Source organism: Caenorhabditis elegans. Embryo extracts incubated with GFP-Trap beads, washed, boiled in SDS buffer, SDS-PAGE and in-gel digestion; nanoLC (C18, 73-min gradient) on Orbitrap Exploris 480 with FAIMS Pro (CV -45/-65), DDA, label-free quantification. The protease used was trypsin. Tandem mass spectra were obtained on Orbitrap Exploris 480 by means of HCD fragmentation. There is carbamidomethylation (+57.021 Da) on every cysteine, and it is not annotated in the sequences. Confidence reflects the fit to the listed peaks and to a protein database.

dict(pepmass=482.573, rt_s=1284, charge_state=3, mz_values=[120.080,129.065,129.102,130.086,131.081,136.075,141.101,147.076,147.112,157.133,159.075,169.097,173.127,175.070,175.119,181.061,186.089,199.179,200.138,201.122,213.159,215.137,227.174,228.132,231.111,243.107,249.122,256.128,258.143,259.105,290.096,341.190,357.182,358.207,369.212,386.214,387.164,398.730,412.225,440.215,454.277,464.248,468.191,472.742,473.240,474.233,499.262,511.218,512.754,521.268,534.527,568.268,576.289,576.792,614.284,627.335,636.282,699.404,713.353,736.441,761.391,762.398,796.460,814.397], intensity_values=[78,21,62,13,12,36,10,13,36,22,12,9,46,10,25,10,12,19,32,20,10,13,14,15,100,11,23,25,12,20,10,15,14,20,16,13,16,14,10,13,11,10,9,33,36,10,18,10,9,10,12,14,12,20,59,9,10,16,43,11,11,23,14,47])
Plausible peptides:
1. EFQNLTVDSHQK 0.99
Modified residues: none; Calculated monoisotopic mass: 1444.6947 Da; Intensity explained: 38%; From protein: Conserved oligomeric Golgi complex subunit 6 (cogc-6, Q21270); Organism: Caenorhabditis elegans
Marked peaks: 120.080: imm(F), 129.102: y(1)-H2O, 130.086: y(1)-NH3, 147.112: y(1), 249.122: a(2), 258.143: y(2)-NH3, 259.105: b(2)-H2O, 357.182: y(6)(2+), 387.164: b(3)-H2O, 412.225: y(3), 464.248: y(8)(2+), 499.262: y(4), 512.754: y(9)-NH3(2+), 521.268: y(9)(2+), 576.289: y(10)-H2O(2+), 576.792: y(10)-NH3(2+), 614.284: y(5), 713.353: y(6), 814.397: y(7)